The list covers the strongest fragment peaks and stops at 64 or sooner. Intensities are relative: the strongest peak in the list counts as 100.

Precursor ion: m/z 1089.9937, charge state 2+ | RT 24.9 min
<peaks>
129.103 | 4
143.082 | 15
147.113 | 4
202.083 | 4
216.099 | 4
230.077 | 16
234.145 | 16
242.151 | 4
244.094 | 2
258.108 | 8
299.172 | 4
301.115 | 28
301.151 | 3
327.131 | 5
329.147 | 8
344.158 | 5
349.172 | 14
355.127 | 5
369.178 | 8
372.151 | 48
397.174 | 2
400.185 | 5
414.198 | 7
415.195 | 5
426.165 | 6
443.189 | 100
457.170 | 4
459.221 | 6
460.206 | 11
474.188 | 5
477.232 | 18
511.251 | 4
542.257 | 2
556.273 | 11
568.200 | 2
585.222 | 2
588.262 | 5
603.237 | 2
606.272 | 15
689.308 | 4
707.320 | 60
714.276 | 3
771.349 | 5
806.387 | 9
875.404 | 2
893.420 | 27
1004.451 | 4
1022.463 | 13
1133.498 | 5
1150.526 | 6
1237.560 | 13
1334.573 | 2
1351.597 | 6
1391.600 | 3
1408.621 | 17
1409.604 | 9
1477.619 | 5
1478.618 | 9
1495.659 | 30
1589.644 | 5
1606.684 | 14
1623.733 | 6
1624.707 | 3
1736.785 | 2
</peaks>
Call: (carb)-VDNALQSGNSQESVTEQDSK (prob. 80%)
Observed mass: 2177.973 Da
Explained peaks:
129.103 y1-H2O
143.082 b1
147.113 y1
202.083 int. NS
216.099 int. QS
230.077 int. DN
234.145 y2
242.151 int. LQ
244.094 int. QD
258.108 b2
299.172 int. NAL
301.115 int. DNA
344.158 a3
349.172 y3
355.127 b3-NH3
372.151 b3
414.198 int. DNAL
415.195 a4
426.165 b4-NH3
443.189 b4
459.221 y4-H2O
460.206 y4-NH3
477.232 y4
556.273 b5
588.262 y5-H2O
606.272 y5
689.308 y6-H2O
707.320 y6
806.387 y7
875.404 y8-H2O
893.420 y8
1004.451 y9-H2O
1022.463 y9
1133.498 y10-NH3
1150.526 y10
1237.560 y11
1334.573 y12-NH3
1351.597 y12
1391.600 y13-NH3
1408.621 y13
1477.619 y14-H2O
1478.618 y14-NH3
1495.659 y14
1606.684 y15-NH3
1736.785 y16

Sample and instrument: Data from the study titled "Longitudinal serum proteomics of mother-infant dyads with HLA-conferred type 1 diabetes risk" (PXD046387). Material from Homo sapiens was analysed. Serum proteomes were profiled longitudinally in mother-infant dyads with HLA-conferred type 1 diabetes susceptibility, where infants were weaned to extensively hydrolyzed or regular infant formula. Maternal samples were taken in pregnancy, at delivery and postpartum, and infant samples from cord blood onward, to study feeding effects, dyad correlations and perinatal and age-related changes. Recorded for this sample: material: serum; clinical group: HLA-conferred type 1 diabetes risk. Enzyme used for proteolysis: trypsin. MS/MS on Q Exactive HF, fragmentation by HCD.